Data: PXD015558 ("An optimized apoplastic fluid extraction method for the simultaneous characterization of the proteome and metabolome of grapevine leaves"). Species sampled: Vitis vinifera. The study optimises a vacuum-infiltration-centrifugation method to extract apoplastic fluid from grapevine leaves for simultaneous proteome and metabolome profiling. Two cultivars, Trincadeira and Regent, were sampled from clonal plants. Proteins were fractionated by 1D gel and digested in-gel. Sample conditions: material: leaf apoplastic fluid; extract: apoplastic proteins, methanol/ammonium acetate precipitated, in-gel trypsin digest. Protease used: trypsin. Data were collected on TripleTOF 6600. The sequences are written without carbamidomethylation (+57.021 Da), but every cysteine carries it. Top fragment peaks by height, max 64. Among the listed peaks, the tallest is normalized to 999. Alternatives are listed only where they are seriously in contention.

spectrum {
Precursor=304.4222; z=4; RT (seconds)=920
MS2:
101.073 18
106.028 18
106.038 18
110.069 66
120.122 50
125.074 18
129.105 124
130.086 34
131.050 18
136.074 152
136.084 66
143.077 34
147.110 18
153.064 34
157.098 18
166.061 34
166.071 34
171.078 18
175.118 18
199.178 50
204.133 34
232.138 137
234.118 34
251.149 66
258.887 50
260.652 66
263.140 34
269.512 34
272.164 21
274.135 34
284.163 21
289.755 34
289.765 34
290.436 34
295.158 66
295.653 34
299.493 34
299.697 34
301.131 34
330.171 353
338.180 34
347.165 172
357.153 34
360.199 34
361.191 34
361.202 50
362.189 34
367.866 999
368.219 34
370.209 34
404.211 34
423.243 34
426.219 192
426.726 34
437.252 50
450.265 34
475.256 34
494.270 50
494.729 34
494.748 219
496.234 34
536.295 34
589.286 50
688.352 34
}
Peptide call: LIHYVNKDGR
Estimated probability: 99%
Theoretical neutral mass: 1213.6568 Da; Explained intensity: 63%; Neutral mass: 1213.660 Da
Fragment matches:
175.118 y1+
232.138 y2+
347.165 y3+
475.256 y4+
589.286 y5+
295.158 y5++
688.352 y6+
426.219 y7++
494.748 y8++
330.171 y8+++
367.866 y9+++
362.189 b6-NH3++
199.178 a2+
251.149 internal-IH
263.140 internal-YV
301.131 internal-HY
110.069 immonium H
136.074 immonium Y
426.726 y7++ 13C